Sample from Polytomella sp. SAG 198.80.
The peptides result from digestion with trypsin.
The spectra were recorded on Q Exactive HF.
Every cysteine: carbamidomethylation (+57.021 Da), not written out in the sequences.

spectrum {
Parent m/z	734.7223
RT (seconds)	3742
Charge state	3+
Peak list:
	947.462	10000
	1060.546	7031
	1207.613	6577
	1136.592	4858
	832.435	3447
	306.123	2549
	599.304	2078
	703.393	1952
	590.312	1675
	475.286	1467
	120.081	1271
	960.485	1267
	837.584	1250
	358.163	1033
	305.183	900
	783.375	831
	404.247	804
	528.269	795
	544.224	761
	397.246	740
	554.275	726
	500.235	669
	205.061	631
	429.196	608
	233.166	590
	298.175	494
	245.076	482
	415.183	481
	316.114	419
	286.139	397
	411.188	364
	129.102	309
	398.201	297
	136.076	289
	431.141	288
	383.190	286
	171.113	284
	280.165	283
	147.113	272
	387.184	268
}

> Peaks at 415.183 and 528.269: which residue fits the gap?
Here the gap is 113.086, a match for leucine or isoleucine (L/I) with its residue mass of 113.084.

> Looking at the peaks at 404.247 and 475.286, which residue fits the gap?
Between the peaks lies a gap of 71.039, matching alanine (A), for which the residue mass is 71.037.

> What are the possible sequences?
VADELAPSIVFIDEIDAVGTK 0.99

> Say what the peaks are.
147.11: y1, 305.18: y3, 404.25: y4, 475.29: y5, 590.31: y6, 703.39: y7, 832.44: y8, 947.46: y9, 1060.55: y10, 1207.61: y11, 171.11: b2, 286.14: b3, 415.18: b4, 528.27: b5, 599.30: b6, 783.38: b8, 129.10: y1-H2O, 387.18: a4, 245.08: internal-DE, 280.17: internal-PSI-H2O, 298.18: internal-PSI, 316.11: internal-ADE, 397.25: internal-PSIV, 429.20: internal-ADEL, 120.08: imm(F)

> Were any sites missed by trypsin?
The peptide contains none.